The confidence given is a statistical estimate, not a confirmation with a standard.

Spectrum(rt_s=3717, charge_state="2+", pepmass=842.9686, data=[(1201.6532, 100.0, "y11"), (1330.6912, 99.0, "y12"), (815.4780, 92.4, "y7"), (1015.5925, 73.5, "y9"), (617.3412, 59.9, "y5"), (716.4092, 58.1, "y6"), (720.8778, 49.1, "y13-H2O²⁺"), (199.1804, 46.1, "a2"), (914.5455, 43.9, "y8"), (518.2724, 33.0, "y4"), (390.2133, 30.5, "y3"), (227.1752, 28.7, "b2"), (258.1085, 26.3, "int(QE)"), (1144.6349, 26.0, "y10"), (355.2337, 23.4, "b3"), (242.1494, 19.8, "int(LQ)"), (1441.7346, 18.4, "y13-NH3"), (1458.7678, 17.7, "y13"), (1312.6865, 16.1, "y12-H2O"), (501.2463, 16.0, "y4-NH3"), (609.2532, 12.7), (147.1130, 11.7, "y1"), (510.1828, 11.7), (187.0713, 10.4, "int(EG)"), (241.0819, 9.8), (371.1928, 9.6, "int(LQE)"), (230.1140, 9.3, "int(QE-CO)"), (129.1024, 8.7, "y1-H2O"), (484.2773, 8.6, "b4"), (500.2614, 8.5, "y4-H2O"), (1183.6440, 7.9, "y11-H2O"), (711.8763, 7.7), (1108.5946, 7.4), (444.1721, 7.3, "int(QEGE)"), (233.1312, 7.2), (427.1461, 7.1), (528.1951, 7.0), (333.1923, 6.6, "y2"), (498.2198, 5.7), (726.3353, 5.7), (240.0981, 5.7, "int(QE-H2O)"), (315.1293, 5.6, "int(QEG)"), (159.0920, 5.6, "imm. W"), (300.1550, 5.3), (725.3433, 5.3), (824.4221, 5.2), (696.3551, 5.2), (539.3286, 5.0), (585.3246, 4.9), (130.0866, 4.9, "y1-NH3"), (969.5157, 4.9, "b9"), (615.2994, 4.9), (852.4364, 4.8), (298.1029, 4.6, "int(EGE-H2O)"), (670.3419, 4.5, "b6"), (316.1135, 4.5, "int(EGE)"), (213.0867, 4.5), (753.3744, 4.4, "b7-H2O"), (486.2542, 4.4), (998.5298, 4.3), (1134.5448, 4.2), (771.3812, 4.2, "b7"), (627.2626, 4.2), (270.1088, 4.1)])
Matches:
- ILQEGETVVVVQGWK (0.99)
Mass error: +1.8 ppm; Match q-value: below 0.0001; From protein: Pyruvate kinase (SMACR_04927, A0A8S8ZME6); Position in protein: 489-503; Taxon: Sordaria macrospora; Measured neutral mass: 1683.923 Da; Cleavage: one end was not made by the enzyme; Residues the ladder does not order: none

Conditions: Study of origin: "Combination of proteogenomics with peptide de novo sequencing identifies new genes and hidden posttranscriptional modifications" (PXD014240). The sample analysed here came from Sordaria macrospora. Conditions of this sample: strain: R19027 (wild type); genotype: wild type; genome: PRJNA391581; material: mycelium; time: 7 days; medium: BMM liquid medium; method: trypsin digestion, pH 8. The proteins underwent trypsin digestion.